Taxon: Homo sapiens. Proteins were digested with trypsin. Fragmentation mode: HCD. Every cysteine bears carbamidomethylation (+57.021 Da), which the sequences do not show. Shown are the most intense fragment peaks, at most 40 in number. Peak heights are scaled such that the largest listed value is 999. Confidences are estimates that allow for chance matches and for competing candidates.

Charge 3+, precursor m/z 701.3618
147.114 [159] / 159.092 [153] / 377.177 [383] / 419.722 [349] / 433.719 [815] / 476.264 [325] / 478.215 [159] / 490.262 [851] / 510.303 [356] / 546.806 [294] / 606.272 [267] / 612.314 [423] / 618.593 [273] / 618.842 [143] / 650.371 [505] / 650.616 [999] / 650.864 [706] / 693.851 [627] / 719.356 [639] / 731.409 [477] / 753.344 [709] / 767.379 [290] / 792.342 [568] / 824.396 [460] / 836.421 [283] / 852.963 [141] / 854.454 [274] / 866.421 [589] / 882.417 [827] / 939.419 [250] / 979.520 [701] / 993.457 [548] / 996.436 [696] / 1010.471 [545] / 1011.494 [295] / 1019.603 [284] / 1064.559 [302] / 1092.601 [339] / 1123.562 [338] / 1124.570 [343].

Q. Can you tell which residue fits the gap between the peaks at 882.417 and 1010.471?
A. The peaks are 128.054 apart, matching glutamine (Q) with residue mass 128.059.

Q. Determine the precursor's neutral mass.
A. 2101.064 Da, where the mass equals 3 times (m/z − 1.00728).

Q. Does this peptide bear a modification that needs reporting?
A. No modification to report.

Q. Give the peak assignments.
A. 490.262 b8^2, 882.417 y7, 433.719 b7^2, 753.344 b6, 979.520 b8, 719.356 y6, 866.421 b7, 993.457 y8-NH3, 1010.471 y8, 377.177 b6^2, 1124.570 y9 13C, 1092.601 b9, 1123.562 y9, 546.806 b9^2, 606.272 y5, 478.215 y4, 147.114 y1

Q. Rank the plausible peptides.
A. GHRICEILLQYLQDESK
P(correct): 0.99